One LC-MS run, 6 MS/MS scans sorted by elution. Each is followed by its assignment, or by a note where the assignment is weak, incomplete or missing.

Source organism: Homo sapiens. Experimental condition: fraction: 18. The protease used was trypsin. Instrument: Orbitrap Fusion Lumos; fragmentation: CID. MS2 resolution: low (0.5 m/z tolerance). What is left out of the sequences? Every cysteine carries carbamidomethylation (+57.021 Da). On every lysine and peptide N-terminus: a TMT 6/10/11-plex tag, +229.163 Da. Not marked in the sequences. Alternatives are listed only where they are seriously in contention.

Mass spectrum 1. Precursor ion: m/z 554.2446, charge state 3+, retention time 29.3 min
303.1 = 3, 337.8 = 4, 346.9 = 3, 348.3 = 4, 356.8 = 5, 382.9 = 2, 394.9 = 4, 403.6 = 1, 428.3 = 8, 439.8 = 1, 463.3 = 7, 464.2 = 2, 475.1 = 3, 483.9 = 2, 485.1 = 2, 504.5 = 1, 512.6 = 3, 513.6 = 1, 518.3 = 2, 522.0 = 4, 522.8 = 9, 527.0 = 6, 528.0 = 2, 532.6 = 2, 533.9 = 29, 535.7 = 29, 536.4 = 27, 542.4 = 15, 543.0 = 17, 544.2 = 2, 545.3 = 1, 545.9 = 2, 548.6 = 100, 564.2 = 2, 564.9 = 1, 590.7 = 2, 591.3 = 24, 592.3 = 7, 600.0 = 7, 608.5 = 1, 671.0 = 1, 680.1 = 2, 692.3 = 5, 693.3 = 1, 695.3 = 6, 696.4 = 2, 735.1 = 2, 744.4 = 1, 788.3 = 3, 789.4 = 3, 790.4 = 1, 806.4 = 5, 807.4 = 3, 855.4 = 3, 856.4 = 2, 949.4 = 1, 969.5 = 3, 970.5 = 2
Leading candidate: TGCFCNTGACQR
Posterior probability: 99%
Calculated mass: 1659.7119 Da
Share of listed intensity explained: 54%
Protein match: Molybdenum cofactor sulfurase (MOCOS, Q96EN8)
Protein positions: 420-431
Residues the ladder does not order: T1-F4, G8-A9, C10-R12
Explained peaks: 463.3 -> y3, 591.3 -> y5, 692.3 -> y6, 346.9 -> y6^2+, 806.4 -> y7, 695.3 -> b4, 855.4 -> b5, 969.5 -> b6, 535.7 -> b7^2+, 788.3 -> y7-H2O, 789.4 -> y7-NH3, 548.6 -> p-H2O^3+, 464.2 -> y3 isotope, 592.3 -> y5 isotope, 693.3 -> y6 isotope, 696.4 -> b4 isotope, 790.4 -> y7-NH3 isotope, 807.4 -> y7 isotope, 856.4 -> b5 isotope, 970.5 -> b6 isotope

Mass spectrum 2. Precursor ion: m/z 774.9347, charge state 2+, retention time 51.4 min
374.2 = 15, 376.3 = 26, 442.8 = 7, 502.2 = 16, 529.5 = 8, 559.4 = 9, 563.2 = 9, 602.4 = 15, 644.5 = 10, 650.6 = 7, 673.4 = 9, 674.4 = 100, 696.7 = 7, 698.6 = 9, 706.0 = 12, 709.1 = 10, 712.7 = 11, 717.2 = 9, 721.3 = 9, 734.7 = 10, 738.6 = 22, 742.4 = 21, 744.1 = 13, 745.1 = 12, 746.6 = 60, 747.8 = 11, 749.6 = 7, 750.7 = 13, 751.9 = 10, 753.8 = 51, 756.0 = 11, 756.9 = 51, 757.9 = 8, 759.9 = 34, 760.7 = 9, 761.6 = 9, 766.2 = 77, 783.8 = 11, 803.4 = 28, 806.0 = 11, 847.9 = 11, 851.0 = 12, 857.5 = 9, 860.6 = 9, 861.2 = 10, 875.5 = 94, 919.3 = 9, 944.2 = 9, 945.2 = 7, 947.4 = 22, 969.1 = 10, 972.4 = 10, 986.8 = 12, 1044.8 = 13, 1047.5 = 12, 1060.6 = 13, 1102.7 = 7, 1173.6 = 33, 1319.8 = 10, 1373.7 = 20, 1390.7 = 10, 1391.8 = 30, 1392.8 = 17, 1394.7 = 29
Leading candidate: GSQGDEGSLLK
Posterior probability: 99%
Calculated mass: 1547.8561 Da
Share of listed intensity explained: 44%
Protein match: WD repeat-containing protein 62 (WDR62, O43379)
Protein positions: 668-678
Residues the ladder does not order: G1-S2, G7-S8
Explained peaks: 376.3 -> y1, 602.4 -> y3, 746.6 -> y5, 875.5 -> y6, 1047.5 -> y8, 374.2 -> b2, 502.2 -> b3, 559.4 -> b4, 674.4 -> b5, 803.4 -> b6, 947.4 -> b8, 1060.6 -> b9, 1173.6 -> b10, 857.5 -> y6-H2O, 766.2 -> p-H2O^2+

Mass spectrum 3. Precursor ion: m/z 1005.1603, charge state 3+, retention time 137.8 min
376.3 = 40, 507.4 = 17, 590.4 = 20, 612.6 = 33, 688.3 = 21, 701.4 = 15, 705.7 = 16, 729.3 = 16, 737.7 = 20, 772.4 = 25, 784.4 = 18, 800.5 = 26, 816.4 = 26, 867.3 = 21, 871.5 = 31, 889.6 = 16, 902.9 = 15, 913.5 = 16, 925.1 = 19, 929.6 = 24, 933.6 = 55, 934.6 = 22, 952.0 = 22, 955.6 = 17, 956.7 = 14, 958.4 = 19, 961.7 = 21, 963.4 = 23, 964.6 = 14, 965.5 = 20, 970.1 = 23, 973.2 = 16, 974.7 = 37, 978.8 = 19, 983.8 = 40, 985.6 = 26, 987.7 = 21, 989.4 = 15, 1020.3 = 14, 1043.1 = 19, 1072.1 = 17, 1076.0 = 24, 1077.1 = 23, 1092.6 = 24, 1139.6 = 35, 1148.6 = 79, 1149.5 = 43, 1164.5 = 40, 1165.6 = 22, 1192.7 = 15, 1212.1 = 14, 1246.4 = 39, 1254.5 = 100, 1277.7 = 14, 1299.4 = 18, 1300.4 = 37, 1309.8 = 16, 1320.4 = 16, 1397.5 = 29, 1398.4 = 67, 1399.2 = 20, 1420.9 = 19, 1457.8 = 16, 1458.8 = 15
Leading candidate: GAQAMQFGQPLVFDMAYENYM[+15.9949]K
Posterior probability: 90%
Alternatives: GAQAMQFGQPLVFDM[+15.9949]AYENYMK, 5%
Calculated mass: 3012.4590 Da
Share of listed intensity explained: 33%
Protein match: tRNA methyltransferase 10 homolog C (TRMT10C, Q7L0Y3)
Protein positions: 195-216
Residues the ladder does not order: G1-M5, G8-Q9, P10-V12, F13-A16
Explained peaks, taking the likeliest candidate: 376.3 -> y1, 800.5 -> y4, 929.6 -> y5, 1092.6 -> y6, 933.6 -> y13^2+, 688.3 -> b5, 816.4 -> b6, 963.4 -> b7, 1148.6 -> b9, 1457.8 -> b12, 729.3 -> b12^2+, 961.7 -> b16^2+, 1043.1 -> b17^2+, 1164.5 -> b19^2+, 1246.4 -> b20^2+, 964.6 -> b7 isotope, 1149.5 -> b9 isotope, 1458.8 -> b12 isotope

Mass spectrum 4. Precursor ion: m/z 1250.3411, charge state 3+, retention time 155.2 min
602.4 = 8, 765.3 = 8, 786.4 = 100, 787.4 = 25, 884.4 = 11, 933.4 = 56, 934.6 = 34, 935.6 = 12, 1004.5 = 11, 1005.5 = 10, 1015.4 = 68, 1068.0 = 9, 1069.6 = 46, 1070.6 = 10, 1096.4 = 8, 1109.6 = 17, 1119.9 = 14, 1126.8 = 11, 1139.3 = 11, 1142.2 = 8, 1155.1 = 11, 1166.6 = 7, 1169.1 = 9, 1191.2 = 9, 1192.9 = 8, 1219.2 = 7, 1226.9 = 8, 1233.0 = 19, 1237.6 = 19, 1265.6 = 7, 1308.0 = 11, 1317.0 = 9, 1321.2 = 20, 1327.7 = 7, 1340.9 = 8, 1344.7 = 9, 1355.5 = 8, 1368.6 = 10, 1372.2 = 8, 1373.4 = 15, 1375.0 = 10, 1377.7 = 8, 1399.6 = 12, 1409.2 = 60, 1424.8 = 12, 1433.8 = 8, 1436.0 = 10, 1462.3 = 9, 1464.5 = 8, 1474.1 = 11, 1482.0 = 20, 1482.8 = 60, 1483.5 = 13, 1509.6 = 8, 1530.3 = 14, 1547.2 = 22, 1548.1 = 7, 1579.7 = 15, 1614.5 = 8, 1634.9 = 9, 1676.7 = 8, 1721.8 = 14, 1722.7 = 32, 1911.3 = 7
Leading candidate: ILDPNTGEPAPVLSSPPPADVSTFLAFPSPEK
Posterior probability: 90%
Calculated mass: 3748.0017 Da
Share of listed intensity explained: 53%
Protein match: Ran GTPase-activating protein 1 (RANGAP1, P46060)
Protein positions: 414-445
Residues the ladder does not order: I1-E8, P11-S15, P16-S22, T23-F24, P28-S29, P30-K32
Explained peaks: 602.4 -> y3, 786.4 -> y5, 933.4 -> y6, 1004.5 -> y7, 1015.4 -> y17^2+, 1340.9 -> y24^2+, 1069.6 -> b8, 1166.6 -> b9, 1237.6 -> b10, 1192.9 -> b22^2+, 1317.0 -> b24^2+, 1373.4 -> b25^2+, 1409.2 -> b26^2+, 1482.8 -> b27^2+, 1424.8 -> y26-H2O^2+, 1433.8 -> b12 or y26^2+, 787.4 -> y5 isotope, 934.6 -> y6 isotope, 1070.6 -> b8 isotope

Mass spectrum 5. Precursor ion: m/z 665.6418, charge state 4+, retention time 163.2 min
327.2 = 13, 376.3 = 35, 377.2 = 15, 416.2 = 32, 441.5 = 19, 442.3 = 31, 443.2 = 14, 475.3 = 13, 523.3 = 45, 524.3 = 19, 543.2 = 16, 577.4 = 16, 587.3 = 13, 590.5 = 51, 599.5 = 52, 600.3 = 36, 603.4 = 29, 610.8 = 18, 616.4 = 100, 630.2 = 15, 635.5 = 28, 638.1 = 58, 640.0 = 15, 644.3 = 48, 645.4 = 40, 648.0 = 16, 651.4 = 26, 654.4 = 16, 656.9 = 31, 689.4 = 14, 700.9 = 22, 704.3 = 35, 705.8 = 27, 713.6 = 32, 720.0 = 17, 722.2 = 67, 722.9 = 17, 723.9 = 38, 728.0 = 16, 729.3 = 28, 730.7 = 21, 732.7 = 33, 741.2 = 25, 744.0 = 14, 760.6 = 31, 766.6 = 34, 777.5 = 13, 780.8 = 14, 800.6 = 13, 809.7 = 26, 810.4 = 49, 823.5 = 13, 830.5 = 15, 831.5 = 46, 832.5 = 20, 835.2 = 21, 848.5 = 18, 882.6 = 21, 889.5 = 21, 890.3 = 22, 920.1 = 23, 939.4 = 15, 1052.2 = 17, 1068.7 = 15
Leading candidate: VNPILGPQMFQPILPYVFK
Posterior probability: 99%
Calculated mass: 2658.5377 Da
Share of listed intensity explained: 18%
Protein match: Importin-11 (IPO11, Q9UI26)
Protein positions: 758-776
Residues the ladder does not order: V1-L5, P7-M9, F10-Q11, P12-L14, P15-V17
Explained peaks: 376.3 -> y1, 523.3 -> y2, 882.6 -> y5, 603.4 -> y8^2+, 741.2 -> y10^2+, 766.6 -> b5, 823.5 -> b6, 590.5 -> b9^2+, 728.0 -> b11^2+, 889.5 -> b14^2+, 524.3 -> y2 isotope

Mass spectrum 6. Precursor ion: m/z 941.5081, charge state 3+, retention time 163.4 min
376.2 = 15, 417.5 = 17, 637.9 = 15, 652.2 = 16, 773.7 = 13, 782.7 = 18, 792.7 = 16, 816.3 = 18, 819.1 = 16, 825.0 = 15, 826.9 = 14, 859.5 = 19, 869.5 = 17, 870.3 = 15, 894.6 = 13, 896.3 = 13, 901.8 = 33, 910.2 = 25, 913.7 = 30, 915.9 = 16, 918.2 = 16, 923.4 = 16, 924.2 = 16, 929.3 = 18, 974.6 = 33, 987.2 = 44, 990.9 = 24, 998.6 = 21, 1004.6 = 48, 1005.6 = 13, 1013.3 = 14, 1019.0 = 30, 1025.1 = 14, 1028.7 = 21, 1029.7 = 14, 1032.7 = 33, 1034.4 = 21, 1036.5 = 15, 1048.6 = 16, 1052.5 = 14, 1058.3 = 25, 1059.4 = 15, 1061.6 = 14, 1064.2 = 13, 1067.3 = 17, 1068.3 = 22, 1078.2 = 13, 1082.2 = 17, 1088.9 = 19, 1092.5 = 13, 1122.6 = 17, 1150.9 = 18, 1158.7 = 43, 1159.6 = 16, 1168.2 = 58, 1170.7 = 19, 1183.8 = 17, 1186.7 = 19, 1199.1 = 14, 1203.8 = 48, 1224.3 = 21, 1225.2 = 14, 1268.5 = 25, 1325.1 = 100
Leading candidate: YSSQLSQVQSLITNVESQLAEIR
Posterior probability: 60%
Alternatives: anything else, 40%
Explained peaks: 816.3 -> y7, 1158.7 -> y10, 1122.6 -> b8, 782.7 -> b12^2+, 1168.2 -> b19^2+, 1203.8 -> b20^2+, 1268.5 -> b21^2+, 1325.1 -> b22^2+, 1159.6 -> y10 isotope